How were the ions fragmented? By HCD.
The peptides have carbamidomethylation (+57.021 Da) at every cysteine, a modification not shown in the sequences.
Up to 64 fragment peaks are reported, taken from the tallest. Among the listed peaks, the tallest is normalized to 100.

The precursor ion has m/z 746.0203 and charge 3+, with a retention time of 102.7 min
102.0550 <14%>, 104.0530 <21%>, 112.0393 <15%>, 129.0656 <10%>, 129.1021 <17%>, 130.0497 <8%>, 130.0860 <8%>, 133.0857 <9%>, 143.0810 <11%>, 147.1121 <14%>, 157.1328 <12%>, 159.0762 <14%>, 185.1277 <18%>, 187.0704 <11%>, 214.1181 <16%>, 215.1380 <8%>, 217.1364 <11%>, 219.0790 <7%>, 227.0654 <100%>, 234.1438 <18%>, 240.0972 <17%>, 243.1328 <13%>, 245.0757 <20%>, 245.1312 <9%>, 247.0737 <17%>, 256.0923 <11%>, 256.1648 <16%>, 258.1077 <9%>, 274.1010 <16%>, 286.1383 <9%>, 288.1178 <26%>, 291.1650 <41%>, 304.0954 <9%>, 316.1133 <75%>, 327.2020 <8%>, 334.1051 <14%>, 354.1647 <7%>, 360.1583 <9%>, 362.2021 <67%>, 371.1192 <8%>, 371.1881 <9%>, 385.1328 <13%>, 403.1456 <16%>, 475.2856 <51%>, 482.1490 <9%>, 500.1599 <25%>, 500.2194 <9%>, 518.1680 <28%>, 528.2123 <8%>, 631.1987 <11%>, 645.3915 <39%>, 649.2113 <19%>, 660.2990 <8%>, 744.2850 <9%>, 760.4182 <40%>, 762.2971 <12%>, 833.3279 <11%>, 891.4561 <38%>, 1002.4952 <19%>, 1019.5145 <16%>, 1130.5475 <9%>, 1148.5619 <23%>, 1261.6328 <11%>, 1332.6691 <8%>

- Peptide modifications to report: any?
  Yes. Reportable: acetylation on the N-terminus.

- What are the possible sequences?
  [Acetyl]-SDASDMLAAALEQMDGIIAGSK
Reliability: almost certain, 99%
Competing matches: nothing close

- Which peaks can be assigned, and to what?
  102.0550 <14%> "a1", 104.0530 <21%> "immonium M", 112.0393 <15%> "?", 129.0656 <10%> "int AG", 129.1021 <17%> "y1-H2O", 130.0497 <8%> "b1", 130.0860 <8%> "y1-NH3", 133.0857 <9%> "?", 143.0810 <11%> "int AA", 147.1121 <14%> "y1", 157.1328 <12%> "int LA-CO", 159.0762 <14%> "int AS", 185.1277 <18%> "int LA", 187.0704 <11%> "int DA", 214.1181 <16%> "int AAA", 215.1380 <8%> "int LE-CO", 217.1364 <11%> "int ML-CO", 219.0790 <7%> "int DM-CO", 227.0654 <100%> "b2-H2O", 234.1438 <18%> "y2", 240.0972 <17%> "int EQ-H2O", 243.1328 <13%> "int LE", 245.0757 <20%> "b2", 245.1312 <9%> "int ML", 247.0737 <17%> "int DM", 256.0923 <11%> "int DAS-H2O", 256.1648 <16%> "int LAA", 258.1077 <9%> "int EQ", 274.1010 <16%> "int DAS", 286.1383 <9%> "int DGI", 288.1178 <26%> "a3", 291.1650 <41%> "y3", 304.0954 <9%> "int MDG", 316.1133 <75%> "b3", 327.2020 <8%> "int LAAA", 334.1051 <14%> "int SDM", 354.1647 <7%> "?", 360.1583 <9%> "int DML", 362.2021 <67%> "y4", 371.1192 <8%> "?", 371.1881 <9%> "int LEQ", 385.1328 <13%> "b4-H2O", 403.1456 <16%> "b4", 475.2856 <51%> "y5", 482.1490 <9%> "?", 500.1599 <25%> "b5-H2O", 500.2194 <9%> "?", 518.1680 <28%> "b5", 528.2123 <8%> "?", 631.1987 <11%> "b6-H2O", 645.3915 <39%> "y7", 649.2113 <19%> "b6", 660.2990 <8%> "?", 744.2850 <9%> "b7-H2O", 760.4182 <40%> "y8", 762.2971 <12%> "b7", 833.3279 <11%> "b8", 891.4561 <38%> "y9", 1002.4952 <19%> "y10-NH3", 1019.5145 <16%> "y10", 1130.5475 <9%> "y11-H2O", 1148.5619 <23%> "y11", 1261.6328 <11%> "y12", 1332.6691 <8%> "y13"

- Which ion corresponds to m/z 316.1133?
  m/z 316.1133 is labelled b3, which refers to the first 3 residues (SDA), charge 1+.

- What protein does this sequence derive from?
  Liprin-beta-1 (PPFIBP1, Q86W92), residues 3 to 24.